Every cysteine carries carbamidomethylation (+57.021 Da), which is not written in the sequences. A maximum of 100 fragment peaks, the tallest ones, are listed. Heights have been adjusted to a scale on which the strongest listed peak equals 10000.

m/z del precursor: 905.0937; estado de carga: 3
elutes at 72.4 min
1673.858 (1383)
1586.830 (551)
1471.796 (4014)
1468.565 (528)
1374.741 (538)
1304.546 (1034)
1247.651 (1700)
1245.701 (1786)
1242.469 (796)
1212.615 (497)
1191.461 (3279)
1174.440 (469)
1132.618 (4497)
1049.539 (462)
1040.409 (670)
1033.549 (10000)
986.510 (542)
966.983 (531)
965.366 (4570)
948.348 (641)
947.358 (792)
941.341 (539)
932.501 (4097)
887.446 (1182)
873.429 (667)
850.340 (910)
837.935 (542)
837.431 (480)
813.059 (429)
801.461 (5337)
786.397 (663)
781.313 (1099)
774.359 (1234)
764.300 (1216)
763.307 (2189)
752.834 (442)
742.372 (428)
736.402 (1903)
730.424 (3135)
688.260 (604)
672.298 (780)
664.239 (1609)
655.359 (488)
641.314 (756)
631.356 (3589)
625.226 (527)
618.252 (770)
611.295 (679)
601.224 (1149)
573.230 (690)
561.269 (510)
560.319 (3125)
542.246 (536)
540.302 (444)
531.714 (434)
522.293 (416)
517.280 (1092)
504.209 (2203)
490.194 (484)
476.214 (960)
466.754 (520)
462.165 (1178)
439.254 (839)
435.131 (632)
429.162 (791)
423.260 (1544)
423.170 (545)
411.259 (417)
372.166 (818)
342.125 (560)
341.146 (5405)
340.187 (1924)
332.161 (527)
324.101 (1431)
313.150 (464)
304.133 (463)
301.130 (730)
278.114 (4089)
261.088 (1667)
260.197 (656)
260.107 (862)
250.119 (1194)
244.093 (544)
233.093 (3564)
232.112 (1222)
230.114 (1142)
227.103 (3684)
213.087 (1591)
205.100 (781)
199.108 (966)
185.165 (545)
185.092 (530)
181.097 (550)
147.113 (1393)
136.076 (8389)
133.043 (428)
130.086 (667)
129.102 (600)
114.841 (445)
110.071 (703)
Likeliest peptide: YNPDQYCVSDPELVTMAVAHYLK
Reliability: near certain, 99%
Not ruled out: none
Mods: only the fixed ones
Molecular formula: C121H181N29O38S2
Theoretical neutral mass: 2712.2564 Da
Precursor error: +1.1 ppm
Intensity explained: 74%
Bonds covered: 20 of 22
Organism: Dehalobacter restrictus
Stretches of unproven order: Y1-N2, P3-D4
Peak annotations: 147.113 -> y1; 260.197 -> y2; 423.260 -> y3; 560.319 -> y4; 631.356 -> y5; 730.424 -> y6; 801.461 -> y7; 932.501 -> y8; 466.754 -> y8^2; 1033.549 -> y9; 517.280 -> y9^2; 1132.618 -> y10; 1245.701 -> y11; 1374.741 -> y12; 1471.796 -> y13; 736.402 -> y13^2; 1586.830 -> y14; 1673.858 -> y15; 837.431 -> y15^2; 966.983 -> y17^2; 278.114 -> b2; 490.194 -> b4; 618.252 -> b5; 781.313 -> b6; 941.341 -> b7; 1040.409 -> b8; 1242.469 -> b10; 1468.565 -> b12; 129.102 -> y1-18; 130.086 -> y1-17; 261.088 -> b2-17; 601.224 -> b5-17; 763.307 -> b6-18; 250.119 -> a2; 185.092 -> int PD-28; 199.108 -> int PE-28; 213.087 -> int PD; 227.103 -> int PE; 232.112 -> int CV-28; 244.093 -> int DQ; 260.107 -> int CV; 301.130 -> int HY; 304.133 -> int TMA; 324.101 -> int YC; 332.161 -> int VTM; 340.187 -> int PEL; 341.146 -> int PDQ; 372.166 -> int AHY; 423.170 -> int YCV; 429.162 -> int SDPE; 439.254 -> int PELV; 462.165 -> int CVSD; 504.209 -> int PDQY; 540.302 -> int PELVT; 664.239 -> int PDQYC; 110.071 -> immonium H; 133.043 -> immonium C(cam); 136.076 -> immonium Y; 837.935 -> y15^2+i

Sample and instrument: The sample originates from Dehalobacter restrictus. Digested with trypsin. Note that the data were acquired on Orbitrap Exploris 480 with HCD fragmentation.